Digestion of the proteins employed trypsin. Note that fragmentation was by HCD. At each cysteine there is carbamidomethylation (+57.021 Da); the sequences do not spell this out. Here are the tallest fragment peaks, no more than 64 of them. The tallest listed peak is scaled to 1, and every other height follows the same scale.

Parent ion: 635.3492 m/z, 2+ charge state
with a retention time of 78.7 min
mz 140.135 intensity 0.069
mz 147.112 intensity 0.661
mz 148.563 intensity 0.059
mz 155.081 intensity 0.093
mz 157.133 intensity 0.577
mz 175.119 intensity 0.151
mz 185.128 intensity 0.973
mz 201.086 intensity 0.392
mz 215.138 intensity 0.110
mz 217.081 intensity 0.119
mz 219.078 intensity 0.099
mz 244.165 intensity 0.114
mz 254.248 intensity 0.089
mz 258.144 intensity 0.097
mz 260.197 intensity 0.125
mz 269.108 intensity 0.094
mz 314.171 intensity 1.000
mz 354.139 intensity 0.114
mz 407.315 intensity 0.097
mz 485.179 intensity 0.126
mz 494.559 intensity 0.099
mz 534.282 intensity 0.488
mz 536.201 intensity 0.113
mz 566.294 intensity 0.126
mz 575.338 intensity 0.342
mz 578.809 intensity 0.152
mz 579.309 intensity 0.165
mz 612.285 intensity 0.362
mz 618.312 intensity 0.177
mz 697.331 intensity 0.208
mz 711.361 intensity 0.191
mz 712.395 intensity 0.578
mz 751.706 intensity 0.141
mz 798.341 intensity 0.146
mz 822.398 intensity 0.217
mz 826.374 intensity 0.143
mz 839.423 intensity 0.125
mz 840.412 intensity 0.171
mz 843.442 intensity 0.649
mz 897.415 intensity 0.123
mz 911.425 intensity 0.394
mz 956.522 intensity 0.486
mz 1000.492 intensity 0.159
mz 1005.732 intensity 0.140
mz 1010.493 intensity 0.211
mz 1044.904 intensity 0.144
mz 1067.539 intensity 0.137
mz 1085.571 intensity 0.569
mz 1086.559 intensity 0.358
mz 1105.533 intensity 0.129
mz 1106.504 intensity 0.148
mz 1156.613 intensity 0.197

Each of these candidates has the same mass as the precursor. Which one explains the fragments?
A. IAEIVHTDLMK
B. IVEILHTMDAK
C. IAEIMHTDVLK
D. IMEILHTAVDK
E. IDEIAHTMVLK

The answer is IAEIMHTDVLK, option C. Matched b and y ions: 8 for A, 3 for B, 13 for C, 3 for D and 6 for E.

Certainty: 99%
Peaks accounted for:
y1: 147.112
a2: 157.133
b2: 185.128
int. AE: 201.086
int. TD: 217.081
y2: 260.197
int. MH: 269.108
b3: 314.171
int. HTD: 354.139
int. MHTD: 485.179
y9-H2O(2+): 534.282
y5: 575.338
y10(2+): 578.809
y10(2+) 13C: 579.309
y6: 712.395
y7: 843.442
b8: 911.425
y8: 956.522
b9: 1010.493
y9-H2O: 1067.539
y9: 1085.571
y10: 1156.613